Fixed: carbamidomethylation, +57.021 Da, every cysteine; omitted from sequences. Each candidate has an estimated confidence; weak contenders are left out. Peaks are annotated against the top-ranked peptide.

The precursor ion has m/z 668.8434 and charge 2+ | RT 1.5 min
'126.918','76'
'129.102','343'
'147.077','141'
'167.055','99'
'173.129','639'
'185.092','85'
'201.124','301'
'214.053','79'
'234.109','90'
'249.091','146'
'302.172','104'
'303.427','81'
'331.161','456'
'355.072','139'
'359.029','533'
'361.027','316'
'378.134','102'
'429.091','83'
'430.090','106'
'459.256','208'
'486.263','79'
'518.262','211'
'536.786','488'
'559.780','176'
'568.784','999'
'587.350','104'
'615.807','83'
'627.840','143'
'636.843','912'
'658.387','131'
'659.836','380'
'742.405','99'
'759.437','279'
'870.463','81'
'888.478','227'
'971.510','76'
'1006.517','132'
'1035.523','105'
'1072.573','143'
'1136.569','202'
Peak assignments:
147.077,y1
173.129,a2
185.092,internal PS
201.124,b2
234.109,y2
249.091,internal TM[Oxidation]
302.172,b3
331.161,y3
378.134,internal TM[Oxidation]E
459.256,y4
486.263,y9-CH4SO++
518.262,y9++
536.786,y10-CH4SO++
559.780,y10-H2O++
568.784,y10++
587.350,y5
636.843,parent-CH4SO++
658.387,y6
659.836,parent-H2O++
742.405,y7-NH3
759.437,y7
870.463,y8-H2O
888.478,y8
1006.517,b9
1035.523,y9
1136.569,y10
Ranking: {"TVTM[Oxidation]ETAKKPSQ": "99%"}
Elemental formula: C55H97N15O21S; Mass error: +1.4 ppm; Share of listed intensity explained: 75%; Bonds covered: 10 of 11; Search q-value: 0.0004; Neutral mass: 1335.672 Da; Termini: one end was not made by the enzyme; Stretches of unproven order: T1-V2

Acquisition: The proteins had been digested by trypsin. Frag. method: HCD.